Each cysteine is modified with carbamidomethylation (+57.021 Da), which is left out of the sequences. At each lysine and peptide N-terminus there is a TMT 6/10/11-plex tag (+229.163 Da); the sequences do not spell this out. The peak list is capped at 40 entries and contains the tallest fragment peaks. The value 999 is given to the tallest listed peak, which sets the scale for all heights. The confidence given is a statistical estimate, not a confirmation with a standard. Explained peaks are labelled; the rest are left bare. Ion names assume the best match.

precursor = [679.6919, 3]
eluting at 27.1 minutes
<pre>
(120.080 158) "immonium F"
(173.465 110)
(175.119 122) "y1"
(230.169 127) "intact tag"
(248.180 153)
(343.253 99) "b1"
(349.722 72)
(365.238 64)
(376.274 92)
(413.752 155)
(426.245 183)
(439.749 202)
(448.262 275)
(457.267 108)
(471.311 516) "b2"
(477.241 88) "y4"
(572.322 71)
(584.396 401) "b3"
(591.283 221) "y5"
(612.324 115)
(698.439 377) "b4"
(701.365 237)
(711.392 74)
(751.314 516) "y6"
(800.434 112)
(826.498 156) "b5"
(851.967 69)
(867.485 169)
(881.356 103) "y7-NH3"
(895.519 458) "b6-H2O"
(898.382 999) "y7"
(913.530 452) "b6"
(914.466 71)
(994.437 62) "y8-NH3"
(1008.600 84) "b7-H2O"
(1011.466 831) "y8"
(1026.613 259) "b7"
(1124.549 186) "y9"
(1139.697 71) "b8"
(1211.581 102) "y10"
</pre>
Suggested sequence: LQINQSIIFCNSTNR, very high, 99%
Modified residues: only the fixed ones
Calculated monoisotopic mass: 2036.0676 Da
Precursor mass error: -6.7 ppm
Intensity explained: 73%
Backbone bonds with an ion: 12 of 14
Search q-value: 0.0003
Species: Chaetomium thermophilum
Order not fixed by the main ion series: S12-N14

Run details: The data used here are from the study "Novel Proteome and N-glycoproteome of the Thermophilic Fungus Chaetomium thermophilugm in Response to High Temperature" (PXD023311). The sample under study is from Thermochaetoides thermophila. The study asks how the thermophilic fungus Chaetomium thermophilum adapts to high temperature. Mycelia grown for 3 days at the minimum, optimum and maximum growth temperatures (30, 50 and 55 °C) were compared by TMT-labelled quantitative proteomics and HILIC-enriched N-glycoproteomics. Conditions of this sample: strain: CGMCC 3.17990; material: mycelium; medium: CCM medium; time: 3 days growth; temperature: 30, 50 and 55 °C mixed in one TMT set; fraction: 18. The digesting enzyme was trypsin. Peptides were fragmented with HCD and the spectra were recorded on Q Exactive Plus.